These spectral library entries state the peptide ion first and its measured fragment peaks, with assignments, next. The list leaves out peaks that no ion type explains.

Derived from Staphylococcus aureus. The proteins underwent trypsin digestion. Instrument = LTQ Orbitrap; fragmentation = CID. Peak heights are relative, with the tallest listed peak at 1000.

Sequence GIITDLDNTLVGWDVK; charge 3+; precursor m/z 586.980
284.20 : 74 "b3"
352.19 : 111 "y6++"
385.25 : 48 "b4"
500.27 : 57 "b5"
530.28 : 61 "y14+++"
547.29 : 101 "y4"
604.31 : 904 "y5"
613.36 : 74 "b6"
621.33 : 57 "y11-H2O++"
703.38 : 1000 "y6"
729.37 : 127 "y13-H2O++"
738.38 : 275 "y13++"
785.91 : 330 "y14-H2O++"
794.92 : 405 "y14++"
816.46 : 70 "y7"
925.46 : 80 "b9-H2O"
943.47 : 206 "b9"
1056.56 : 210 "b10"
Confidence in the match: confident

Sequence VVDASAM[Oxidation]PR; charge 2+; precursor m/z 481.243
171.15 : 136 "a2"
199.14 : 104 "b2"
272.17 : 171 "y2"
314.17 : 75 "b3"
385.21 : 114 "b4"
419.21 : 135 "y3"
490.24 : 158 "y4"
543.28 : 72 "b6"
577.28 : 225 "y5"
648.31 : 140 "y6"
690.31 : 218 "b7"
763.34 : 1000 "y7"
Confidence in the match: confident